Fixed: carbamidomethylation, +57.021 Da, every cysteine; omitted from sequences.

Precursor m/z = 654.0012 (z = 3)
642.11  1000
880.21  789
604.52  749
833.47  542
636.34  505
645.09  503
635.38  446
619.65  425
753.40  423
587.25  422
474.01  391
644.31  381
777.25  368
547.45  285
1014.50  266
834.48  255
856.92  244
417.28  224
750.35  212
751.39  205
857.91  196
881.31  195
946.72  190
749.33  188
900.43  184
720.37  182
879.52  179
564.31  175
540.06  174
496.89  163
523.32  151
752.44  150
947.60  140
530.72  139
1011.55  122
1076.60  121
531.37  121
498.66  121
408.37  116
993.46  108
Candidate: VQAHAAAALINFTEDCPK[Label:2H(4)] 90%
Modifications: a SILAC label on K18
Theoretical neutral mass: 1958.9822 Da
Precursor mass error: -0.2 ppm
Matched intensity: 39%
Cleavages seen: 8 of 17
Protein: Importin-5 (IPO5, O00410)
Observed mass: 1958.982 Da
Stretches of unproven order: V1-A8, T13-E14, P17-K18
Explained peaks: 523.32: y4 | 753.40: y6 | 900.43: y7 | 1014.50: y8 | 564.31: y9++ | 720.37: b8 | 833.47: b9 | 417.28: b9++ | 946.72: b10 | 474.01: b10++ | 530.72: b11++ | 604.52: b12++ | 777.25: b15++ | 856.92: b16++ | 834.48: b9 iso1 | 947.60: b10 iso1

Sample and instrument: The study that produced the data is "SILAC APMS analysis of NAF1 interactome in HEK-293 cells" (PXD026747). The sample material stems from Homo sapiens. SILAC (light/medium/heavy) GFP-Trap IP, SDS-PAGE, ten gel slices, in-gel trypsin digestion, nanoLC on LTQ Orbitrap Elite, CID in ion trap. Experimental condition: strain: Flp-In T-REx 293; material: cells; time: 3 h induction. Enzyme used for proteolysis: trypsin. Recorded on LTQ Orbitrap Elite. MS2 resolution: low (0.5 m/z tolerance).